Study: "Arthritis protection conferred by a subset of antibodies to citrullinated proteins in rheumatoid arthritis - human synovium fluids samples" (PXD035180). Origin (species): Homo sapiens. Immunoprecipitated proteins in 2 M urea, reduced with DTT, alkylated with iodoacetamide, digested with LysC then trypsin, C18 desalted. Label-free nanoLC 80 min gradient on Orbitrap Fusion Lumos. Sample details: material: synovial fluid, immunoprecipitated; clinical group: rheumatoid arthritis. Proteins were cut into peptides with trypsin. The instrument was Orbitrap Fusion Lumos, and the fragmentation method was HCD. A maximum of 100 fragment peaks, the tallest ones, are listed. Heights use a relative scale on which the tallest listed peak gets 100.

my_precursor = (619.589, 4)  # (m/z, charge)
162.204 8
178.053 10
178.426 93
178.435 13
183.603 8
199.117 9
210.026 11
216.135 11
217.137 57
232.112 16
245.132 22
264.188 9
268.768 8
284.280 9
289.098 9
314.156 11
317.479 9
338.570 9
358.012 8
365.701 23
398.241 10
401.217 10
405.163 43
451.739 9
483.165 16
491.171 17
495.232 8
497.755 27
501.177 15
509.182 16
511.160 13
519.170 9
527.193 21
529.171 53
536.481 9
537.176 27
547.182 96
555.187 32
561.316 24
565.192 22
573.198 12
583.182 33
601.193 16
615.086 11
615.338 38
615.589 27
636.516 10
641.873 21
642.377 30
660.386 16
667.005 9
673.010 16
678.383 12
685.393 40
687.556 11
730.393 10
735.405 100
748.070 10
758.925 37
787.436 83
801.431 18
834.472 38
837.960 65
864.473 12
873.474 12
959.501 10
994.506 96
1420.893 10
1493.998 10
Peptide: SKLIC[Carbamidomethyl]QATGFSPRQIQVSWLR (very likely, 90%)
Modifications: carbamidomethylation on C5 | Formula: C110H179N33O30S | Calculated monoisotopic mass: 2474.3216 Da | Explained intensity: 31% | Bonds covered: 9 of 20 | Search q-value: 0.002 | From protein: Immunoglobulin heavy constant mu (IGHM, P01871) | Taxon: Homo sapiens
Fragment matches:
y4: 561.316
y5 +V: 660.386
y10²⁺: 641.873
y11²⁺ +S: 685.393
y12²⁺ +F: 758.925
y13²⁺ +G: 787.436
y14²⁺ +T: 837.960
y15²⁺ +A: 873.474
b2 +SK: 216.135
b6: 730.393
b6²⁺: 365.701
b7 +A: 801.431
b7²⁺: 401.217
b8²⁺ +T: 451.739
b9 +G: 959.501
y5-H2O: 642.377
y15-H2O²⁺: 864.473
parent-H2O⁴⁺: 615.086
parent-NH3⁴⁺: 615.338
parent-NH3⁴⁺ isotope: 615.589